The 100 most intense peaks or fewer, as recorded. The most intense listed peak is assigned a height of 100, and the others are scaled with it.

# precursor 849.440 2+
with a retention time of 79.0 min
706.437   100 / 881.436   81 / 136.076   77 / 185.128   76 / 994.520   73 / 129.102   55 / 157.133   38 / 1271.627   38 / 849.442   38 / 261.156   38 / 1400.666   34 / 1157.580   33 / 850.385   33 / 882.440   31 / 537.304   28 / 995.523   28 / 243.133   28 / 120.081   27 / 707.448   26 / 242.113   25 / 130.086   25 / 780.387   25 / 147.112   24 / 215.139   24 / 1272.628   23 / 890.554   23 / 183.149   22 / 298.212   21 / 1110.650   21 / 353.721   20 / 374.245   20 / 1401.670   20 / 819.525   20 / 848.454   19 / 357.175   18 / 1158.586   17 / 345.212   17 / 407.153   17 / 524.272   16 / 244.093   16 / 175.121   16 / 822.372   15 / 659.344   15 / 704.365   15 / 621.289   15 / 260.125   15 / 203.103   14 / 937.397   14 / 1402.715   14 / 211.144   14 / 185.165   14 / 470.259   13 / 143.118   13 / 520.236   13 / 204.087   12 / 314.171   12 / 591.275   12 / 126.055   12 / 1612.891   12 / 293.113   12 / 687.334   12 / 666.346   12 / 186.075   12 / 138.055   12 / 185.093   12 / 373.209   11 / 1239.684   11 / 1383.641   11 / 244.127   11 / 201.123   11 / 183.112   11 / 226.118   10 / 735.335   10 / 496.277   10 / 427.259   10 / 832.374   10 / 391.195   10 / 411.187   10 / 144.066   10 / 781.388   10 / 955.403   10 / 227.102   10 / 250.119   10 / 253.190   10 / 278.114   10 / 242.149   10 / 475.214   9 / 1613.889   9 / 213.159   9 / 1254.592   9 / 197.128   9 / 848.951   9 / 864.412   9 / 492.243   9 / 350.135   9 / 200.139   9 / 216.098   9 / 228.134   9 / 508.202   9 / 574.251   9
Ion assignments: y1 +K 147.11, y2 +N 261.16, y4 +YL 537.30, y5 +E 666.35, y6 +N 780.39, y7 +T 881.44, y8 +I 994.52, y9 +Y 1157.58, y10 +N 1271.63, y11 +E 1400.67, b2 +LA 185.13, b3 +I 298.21, b4 +E 427.26, b6 +NY 704.37, y1-18 129.10, y1-17 130.09, y2-17 244.13, y7-17 864.41, y10-17 1254.59, y11-17 1383.64, b5-17 524.27, b6-17 687.33, a2 157.13, prec(2+) 849.44, int IT-18 197.13, int LN-28 200.14, int IT 215.14, int TN 216.10, int LN 228.13, int IE 243.13, int EN 244.09, int NY-28 250.12, int NY 278.11, int EY 293.11, int AIE 314.17, int IEN 357.18, int NYI 391.20, int ENY 407.15, int NYIT 492.24, int TNEY 508.20, Y immonium 136.08, y6+i 781.39, y7+i 882.44, y8+i 995.52, y9+i 1158.59, y10+i 1272.63, y11+i 1401.67
Sequence: LAIENYITNEYLNK
Conf.: firm, 99%
Calculated mass: 1696.8672 Da
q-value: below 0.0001
Neutral mass: 1696.865 Da
Residues the ladder does not order: L1-A2, Y11-L12

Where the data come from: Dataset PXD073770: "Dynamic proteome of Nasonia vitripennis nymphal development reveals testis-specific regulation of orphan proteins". The sample was obtained from Nasonia vitripennis. The sample was digested using trypsin. Data were collected on Q Exactive HF.